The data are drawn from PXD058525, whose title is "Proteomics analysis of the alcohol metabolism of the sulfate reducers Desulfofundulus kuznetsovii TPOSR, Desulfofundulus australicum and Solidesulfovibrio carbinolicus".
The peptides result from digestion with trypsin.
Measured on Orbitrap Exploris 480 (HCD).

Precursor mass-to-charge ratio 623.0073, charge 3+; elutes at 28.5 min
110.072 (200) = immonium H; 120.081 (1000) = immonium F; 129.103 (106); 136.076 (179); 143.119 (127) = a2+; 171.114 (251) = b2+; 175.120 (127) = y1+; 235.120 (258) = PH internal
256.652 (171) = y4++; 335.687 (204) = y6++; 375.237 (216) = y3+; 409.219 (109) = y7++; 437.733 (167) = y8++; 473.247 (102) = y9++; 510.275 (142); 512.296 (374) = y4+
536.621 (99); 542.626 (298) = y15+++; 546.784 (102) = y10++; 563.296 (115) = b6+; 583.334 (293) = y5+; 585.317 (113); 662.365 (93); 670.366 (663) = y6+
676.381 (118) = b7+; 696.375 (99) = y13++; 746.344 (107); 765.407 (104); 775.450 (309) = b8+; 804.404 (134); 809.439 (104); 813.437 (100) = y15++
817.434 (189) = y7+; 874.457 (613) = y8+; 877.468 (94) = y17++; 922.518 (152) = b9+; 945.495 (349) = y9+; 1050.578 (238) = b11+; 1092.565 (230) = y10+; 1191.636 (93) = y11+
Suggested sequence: IGAPHSIVFAGFSAHSLR
Confidence: 0.99
Mods: none
Precursor mass error: +5.4 ppm
Cleavages seen: 15 of 17
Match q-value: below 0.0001
Source protein: Acetyl-coenzyme A synthetase (acs, A0A4P6HJB5)
Measured neutral mass: 1866.000 Da